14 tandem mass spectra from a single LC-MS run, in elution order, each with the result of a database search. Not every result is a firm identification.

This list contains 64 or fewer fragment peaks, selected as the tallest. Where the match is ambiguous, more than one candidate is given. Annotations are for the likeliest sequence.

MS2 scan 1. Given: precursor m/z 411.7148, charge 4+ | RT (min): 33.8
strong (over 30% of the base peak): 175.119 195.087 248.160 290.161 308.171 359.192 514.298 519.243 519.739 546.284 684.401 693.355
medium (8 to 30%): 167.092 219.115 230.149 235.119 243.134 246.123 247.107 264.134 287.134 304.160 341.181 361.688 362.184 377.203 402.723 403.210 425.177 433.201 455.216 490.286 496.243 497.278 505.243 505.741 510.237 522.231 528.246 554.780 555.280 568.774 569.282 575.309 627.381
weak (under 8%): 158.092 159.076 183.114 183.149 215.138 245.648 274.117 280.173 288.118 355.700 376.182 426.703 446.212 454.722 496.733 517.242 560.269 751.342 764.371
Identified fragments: y(2) +TK 248.160, y(3) +E 377.203, y(4) +I 490.286, y(4)^2 245.648, b(9)^2 528.246, y(2)-18 230.149, y(3)-18 359.192, b(2)-18 274.117, b(4)-17 517.242, b(6)-17^2 376.182, b(7)-17^2 426.703, b(8)-18^2 454.722, b(8)-17^2 455.216, b(9)-18^2 519.243, b(9)-17^2 519.739, b(10)-18^2 568.774, a(2) 264.134, internal TGE 288.118, internal HTGE 425.177, internal PHTGE 522.231, b(10)-18^2 13C 569.282
Candidate: QYKNPHTGEVIETK, 90%
Organism: Pseudomonas aeruginosa
Probably mixed in: HGIPIER [z=2] - y(1) 175.119, b(2) 195.087, y(2) 304.160, b(3) 308.171, y(4) 514.298, y(5) 627.381, y(6) 684.401

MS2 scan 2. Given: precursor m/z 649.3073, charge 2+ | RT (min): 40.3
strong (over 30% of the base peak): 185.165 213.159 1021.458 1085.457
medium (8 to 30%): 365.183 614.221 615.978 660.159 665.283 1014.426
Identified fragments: y(3) +M(ox)AK 365.183, y(6) +NGE 665.283, y(9) +GEY 1014.426, y(10) +A 1085.457, b(2) +IV 213.159, y(10)-64 1021.458, a(2) 185.165
Candidate: IVAGEYNGEM(ox)AK, 90%
Organism: Pseudomonas aeruginosa

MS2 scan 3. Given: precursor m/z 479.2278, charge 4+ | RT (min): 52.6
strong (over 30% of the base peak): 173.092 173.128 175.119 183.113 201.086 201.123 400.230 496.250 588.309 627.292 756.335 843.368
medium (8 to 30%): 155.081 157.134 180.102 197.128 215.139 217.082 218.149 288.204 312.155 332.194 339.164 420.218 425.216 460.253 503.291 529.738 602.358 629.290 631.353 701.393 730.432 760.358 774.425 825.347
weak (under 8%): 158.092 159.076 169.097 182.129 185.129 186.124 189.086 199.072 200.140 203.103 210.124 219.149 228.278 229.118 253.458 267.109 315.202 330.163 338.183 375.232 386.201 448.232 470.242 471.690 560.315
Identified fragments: y(2) +AK 218.149, y(3) +N 332.194, y(5) +GA 460.253, y(7) +GA 588.309, y(8) +I 701.393, b(2) +AE 201.086, b(14)^2 756.335, y(2)-18 200.140, y(2)-17 201.123, y(4)-17 386.201, a(2) 173.092
Candidate: AEIM(ox)DYHEHAIGAGANAK, 90%
Organism: Pseudomonas aeruginosa

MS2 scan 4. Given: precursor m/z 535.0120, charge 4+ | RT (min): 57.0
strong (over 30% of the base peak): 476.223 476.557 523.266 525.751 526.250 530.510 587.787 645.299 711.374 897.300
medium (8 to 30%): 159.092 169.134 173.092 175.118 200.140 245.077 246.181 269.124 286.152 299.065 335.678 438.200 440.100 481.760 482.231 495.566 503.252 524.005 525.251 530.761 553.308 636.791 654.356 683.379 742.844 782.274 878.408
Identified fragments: y(1) +R 175.118, y(8)^2 523.266, y(9)^2 +E 587.787, y(10)^2 +D 645.299, y(11)^3 +H 476.223, b(2) +ER 286.152, b(5) +PVA 553.308, b(6) +T 654.356, b(7) +G 711.374, b(9)^2 +HD 482.231, y(10)-17^2 636.791, b(2)-17 269.124, a(7) 683.379, p-18^4 530.510, internal AT 173.092, internal DE 245.077, W immonium 159.092, y(11)^3 13C 476.557, p-18^4 13C 530.761
Candidate: ERPVATGHDEQSWAQNRR, 90%
Organism: Pseudomonas aeruginosa

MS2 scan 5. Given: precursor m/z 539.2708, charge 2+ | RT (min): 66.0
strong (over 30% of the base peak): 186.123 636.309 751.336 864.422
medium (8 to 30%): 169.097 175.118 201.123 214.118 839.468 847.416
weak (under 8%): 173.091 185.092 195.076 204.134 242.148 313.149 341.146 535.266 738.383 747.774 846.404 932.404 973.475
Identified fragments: y(1) +R 175.118, y(4) +MQT 535.266, y(5) +T 636.309, y(6) +D 751.336, y(7) +I 864.422, b(2) +NV 214.118, y(7)-18 846.404, a(2) 186.123
Candidate: NVIDTMQTR, 99%
Organism: Pseudomonas aeruginosa

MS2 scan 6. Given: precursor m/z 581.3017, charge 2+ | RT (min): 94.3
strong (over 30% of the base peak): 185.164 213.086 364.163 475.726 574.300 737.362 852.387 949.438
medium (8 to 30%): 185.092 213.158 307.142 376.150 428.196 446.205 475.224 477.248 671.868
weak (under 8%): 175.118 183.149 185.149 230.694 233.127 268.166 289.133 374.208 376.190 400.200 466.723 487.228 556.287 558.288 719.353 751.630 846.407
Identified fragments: y(2) +C(cam)K 307.142, y(3) +G 364.163, y(4) +L 477.248, y(5) +P 574.300, y(6) +Y 737.362, y(7) +D 852.387, y(8) +P 949.438, y(8)^2 475.224, b(2) +LV 213.158, y(2)-18 289.133, a(2) 185.164, internal PD-28 185.092, internal PD 213.086, internal PLG 268.166, internal YPL 374.208, internal PDY 376.150, internal PLGC(cam) 428.196, y(8)^2 13C 475.726
Candidate: LVPDYPLGC(cam)K, 99%
Organism: Pseudomonas aeruginosa

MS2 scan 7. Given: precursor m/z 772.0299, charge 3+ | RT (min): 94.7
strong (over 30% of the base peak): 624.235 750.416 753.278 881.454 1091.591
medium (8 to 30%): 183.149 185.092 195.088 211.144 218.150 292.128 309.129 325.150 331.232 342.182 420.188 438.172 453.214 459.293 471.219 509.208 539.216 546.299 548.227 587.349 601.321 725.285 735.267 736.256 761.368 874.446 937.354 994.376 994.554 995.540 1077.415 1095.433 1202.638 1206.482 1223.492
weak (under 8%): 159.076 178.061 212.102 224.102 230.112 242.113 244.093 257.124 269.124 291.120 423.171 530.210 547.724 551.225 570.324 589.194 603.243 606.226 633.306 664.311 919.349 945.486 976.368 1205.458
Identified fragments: y(2) +AK 218.150, y(3) +I 331.232, y(4) +Q 459.293, y(5) +Q 587.349, y(6) +Y 750.416, y(7) +M 881.454, y(9) +PL 1091.591, y(9)^2 546.299, b(2) +GH 195.088, b(3) +N 309.129, b(4) +E 438.172, b(5) +A 509.208, b(6) +D 624.235, b(7) +E 753.278, b(9) +PS 937.354, b(10) +G 994.376, b(11) +T 1095.433, b(11)^2 548.227, b(12) +Q 1223.492, y(5)-17 570.324, y(10)-17 1202.638, b(3)-18 291.120, b(6)-18 606.226, b(7)-18 735.267, b(7)-17 736.256, b(9)-18 919.349, b(10)-18 976.368, b(11)-18 1077.415, b(11)-18^2 539.216, b(12)-17 1206.482, b(12)-18^2 603.243, a(7) 725.285, internal GT 159.076, internal PL-28 183.149, internal PS 185.092, internal PL 211.144, internal TQ-18 212.102, internal PSG-18 224.102, internal TQ 230.112, internal PSG 242.113, internal NE 244.093, internal QQ 257.124, internal YQ 292.128, internal PLM 342.182, internal YQQ 420.188, internal MYQ 423.171, internal PSGTQ 471.219, internal MYQQ 551.225, internal PLMYQ 633.306, internal PLMYQQ 761.368
Candidate: GHNEADEPSGTQPLMYQQIAK, 99%
Organism: Pseudomonas aeruginosa

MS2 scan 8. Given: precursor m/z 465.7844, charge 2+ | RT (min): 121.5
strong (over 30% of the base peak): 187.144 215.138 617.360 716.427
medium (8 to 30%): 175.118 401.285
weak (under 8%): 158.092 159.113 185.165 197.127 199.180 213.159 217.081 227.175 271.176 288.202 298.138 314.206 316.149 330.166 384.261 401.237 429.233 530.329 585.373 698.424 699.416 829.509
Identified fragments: y(1) +R 175.118, y(2) +I 288.202, y(3) +I 401.285, y(4) +E 530.329, y(5) +S 617.360, y(6) +V 716.427, y(7) +L 829.509, b(2) +TL 215.138, b(3) +V 314.206, b(4) +S 401.237, y(1)-17 158.092, y(2)-17 271.176, y(3)-17 384.261, y(6)-18 698.424, b(2)-18 197.127, a(2) 187.144, internal LV-28 185.165, internal II-28 199.180, internal LV 213.159, internal SE 217.081, internal II 227.175, internal VSE-18 298.138, internal VSE 316.149, internal SEI 330.166, internal LVSE 429.233
Candidate: TLVSEIIR, 99%
Organism: Pseudomonas aeruginosa

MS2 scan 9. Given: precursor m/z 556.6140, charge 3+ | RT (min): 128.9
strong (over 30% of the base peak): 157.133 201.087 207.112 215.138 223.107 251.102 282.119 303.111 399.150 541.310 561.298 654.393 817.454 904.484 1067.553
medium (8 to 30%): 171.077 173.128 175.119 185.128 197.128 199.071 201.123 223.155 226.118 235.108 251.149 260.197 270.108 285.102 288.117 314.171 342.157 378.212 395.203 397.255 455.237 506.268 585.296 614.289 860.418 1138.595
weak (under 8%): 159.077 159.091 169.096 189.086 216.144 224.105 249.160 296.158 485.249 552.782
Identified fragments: y(2) +LK 260.197, y(3) +H 397.255, y(5) +GS 541.310, y(6) +I 654.393, y(7) +Y 817.454, y(8) +S 904.484, y(9) +Y 1067.553, y(10) +A 1138.595, b(3) +ESA 288.117, b(2)-18 199.071, b(3)-18 270.108, b(4)-18 399.150, a(2) 189.086, internal GSH 282.119, internal AEI-18 296.158, internal AEI 314.171, internal IGSH 395.203
Candidate: ESAEIAYSYIGSHLK, 99%
Organism: Pseudomonas aeruginosa

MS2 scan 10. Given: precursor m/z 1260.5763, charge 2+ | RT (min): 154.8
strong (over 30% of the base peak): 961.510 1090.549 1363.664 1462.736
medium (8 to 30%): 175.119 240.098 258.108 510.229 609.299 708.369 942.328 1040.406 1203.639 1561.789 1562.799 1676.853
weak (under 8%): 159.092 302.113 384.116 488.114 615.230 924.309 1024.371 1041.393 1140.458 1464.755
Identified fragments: y(1) +R 175.119, y(4) +GYD 510.229, y(5) +V 609.299, y(6) +V 708.369, y(9) +PGV 961.510, y(10) +E 1090.549, y(11) +L 1203.639, y(12) +C(cam) 1363.664, y(13) +V 1462.736, y(14) +V 1561.789, b(2) +EQ 258.108, b(2)-18 240.098, b(8)-17 942.328, b(9)-18 1040.406, b(9)-17 1041.393, b(10)-17 1140.458, internal WD 302.113, W immonium 159.092, y(14) 13C 1562.799
Candidate: EQWDDGNNVVC(cam)LEPGVVVGYDR, 99%
Organism: Pseudomonas aeruginosa

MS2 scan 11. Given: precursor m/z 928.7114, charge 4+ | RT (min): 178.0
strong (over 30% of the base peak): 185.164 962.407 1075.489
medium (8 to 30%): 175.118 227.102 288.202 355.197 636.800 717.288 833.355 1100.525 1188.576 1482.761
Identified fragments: y(1) +R 175.118, y(2) +L 288.202, y(7) 833.355, y(8) +E 962.407, y(9) +L 1075.489, y(10) +L 1188.576, a(2) 185.164, internal PE 227.102, internal PEK 355.197
Candidate: LVPEKPPAPEPEEAPLPQNFDDILLEDDEADLR, 60%

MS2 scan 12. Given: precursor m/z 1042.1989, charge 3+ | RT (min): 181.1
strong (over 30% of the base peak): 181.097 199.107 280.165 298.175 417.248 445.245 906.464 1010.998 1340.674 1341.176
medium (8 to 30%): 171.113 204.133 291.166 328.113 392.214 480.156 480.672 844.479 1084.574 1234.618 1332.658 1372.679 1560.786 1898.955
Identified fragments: y(2) +GK 204.133, y(3) +S 291.166, y(4) +T 392.214, y(8) 844.479, y(11) +FNE 1234.618, y(25)^2 1340.674, b(2) +PT 199.107, b(3) +V 298.175, b(4) +F 445.245, b(2)-18 181.097, b(3)-18 280.165, b(19)-17^2 1010.998, a(2) 171.113, a(4) 417.248, internal PDD 328.113, y(25)^2 13C 1341.176
Candidate: PTVFPDDSVGLVSPQTLHFNEPLELTSGK, 90%
Organism: Pseudomonas aeruginosa

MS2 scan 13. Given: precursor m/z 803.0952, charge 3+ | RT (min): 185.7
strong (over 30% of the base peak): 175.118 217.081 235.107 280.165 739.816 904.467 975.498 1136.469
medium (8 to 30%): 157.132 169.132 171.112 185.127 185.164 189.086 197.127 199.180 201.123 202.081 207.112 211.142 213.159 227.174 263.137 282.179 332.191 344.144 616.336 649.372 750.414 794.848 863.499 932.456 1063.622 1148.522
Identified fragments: y(4) 332.191, y(7) +GFL 649.372, y(8) +T 750.414, y(9) +L 863.499, y(11) +TV 1063.622, b(2) +SE 217.081, b(11) 1148.522, a(2) 189.086, internal API 282.179
Candidate: SEVANDNHAPIPVTVLTGFLGAGK, 90%
Organism: Pseudomonas aeruginosa

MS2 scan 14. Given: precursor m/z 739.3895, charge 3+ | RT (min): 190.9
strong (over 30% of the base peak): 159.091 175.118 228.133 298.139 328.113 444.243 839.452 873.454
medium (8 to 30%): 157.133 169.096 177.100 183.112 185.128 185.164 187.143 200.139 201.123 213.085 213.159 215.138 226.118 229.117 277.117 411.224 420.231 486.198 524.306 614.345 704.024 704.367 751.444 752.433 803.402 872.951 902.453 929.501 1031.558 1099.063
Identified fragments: y(4) 444.243, y(6) +GL 614.345, y(8) +PQ 839.452, y(8)^2 420.231, b(2) +LN 228.133, b(7) 751.444, y(8)-18^2 411.224, y(16)-17^2 902.453, a(2) 200.139, internal PAE 298.139, internal PDD 328.113, internal PAELL 524.306, W immonium 159.091
Candidate: LNPAELLIPDDWPQGLPAEK, 90%
Organism: Pseudomonas aeruginosa

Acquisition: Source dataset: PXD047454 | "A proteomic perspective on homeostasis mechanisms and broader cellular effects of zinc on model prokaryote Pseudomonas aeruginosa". Organism: Pseudomonas aeruginosa PAO1. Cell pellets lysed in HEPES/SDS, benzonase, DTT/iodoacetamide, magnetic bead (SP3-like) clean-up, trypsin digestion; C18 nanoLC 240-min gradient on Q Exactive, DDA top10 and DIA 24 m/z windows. Sample conditions: material: cells; medium: M9 minimal medium; time: 16 h (mid-log phase). Proteolytic enzyme: trypsin. Acquisition instrument: Q Exactive.